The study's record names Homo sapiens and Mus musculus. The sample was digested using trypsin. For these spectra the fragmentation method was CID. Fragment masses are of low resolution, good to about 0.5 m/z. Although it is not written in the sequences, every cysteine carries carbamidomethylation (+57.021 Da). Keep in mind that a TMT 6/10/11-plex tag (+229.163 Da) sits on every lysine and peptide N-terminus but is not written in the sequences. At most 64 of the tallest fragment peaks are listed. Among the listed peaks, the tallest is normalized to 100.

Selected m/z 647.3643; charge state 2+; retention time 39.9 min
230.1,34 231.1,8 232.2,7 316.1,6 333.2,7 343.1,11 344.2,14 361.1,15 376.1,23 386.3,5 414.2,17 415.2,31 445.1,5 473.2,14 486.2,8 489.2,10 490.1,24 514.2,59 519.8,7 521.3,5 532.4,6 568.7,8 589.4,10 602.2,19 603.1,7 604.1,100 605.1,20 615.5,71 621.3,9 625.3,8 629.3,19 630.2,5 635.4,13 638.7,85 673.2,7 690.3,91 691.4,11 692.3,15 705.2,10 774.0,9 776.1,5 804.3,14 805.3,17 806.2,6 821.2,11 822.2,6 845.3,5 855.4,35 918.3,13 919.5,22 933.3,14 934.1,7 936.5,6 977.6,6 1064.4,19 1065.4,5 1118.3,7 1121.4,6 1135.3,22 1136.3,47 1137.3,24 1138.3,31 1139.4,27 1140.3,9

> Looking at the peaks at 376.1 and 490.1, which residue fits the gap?
Taking the difference yields 114.0, in agreement with asparagine (N), residue mass 114.0.

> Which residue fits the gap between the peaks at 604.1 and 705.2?
Observed difference: 101.1. Matching residue: threonine (T). Residue mass: 101.0.

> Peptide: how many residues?
The peptide is 7 residues long.

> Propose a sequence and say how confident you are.
MQDTVNK - secure, 99%

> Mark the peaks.
- a1, 333.2
- b1, 361.1
- y1, 376.1
- y2-NH3, 473.2
- b2, 489.2
- y2, 490.1
- b3, 604.1
- b3 isotope, 605.1
- precursor-H2O^2, 638.7
- y4, 690.3
- y4 isotope, 691.4
- b4, 705.2
- b5, 804.3
- y5, 805.3
- y5 isotope, 806.2
- b6, 918.3
- y6, 933.3

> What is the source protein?
CAP-Gly domain-containing linker protein 1 (Clip1, Q922J3, Mus musculus), residues 827 to 833.

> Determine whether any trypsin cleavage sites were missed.
Zero.

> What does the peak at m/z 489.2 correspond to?
The annotation at m/z 489.2 is b2, which stands for the first 2 residues (MQ), charge 1+.

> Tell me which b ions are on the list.
b1, b2, b3, b4, b5 and b6.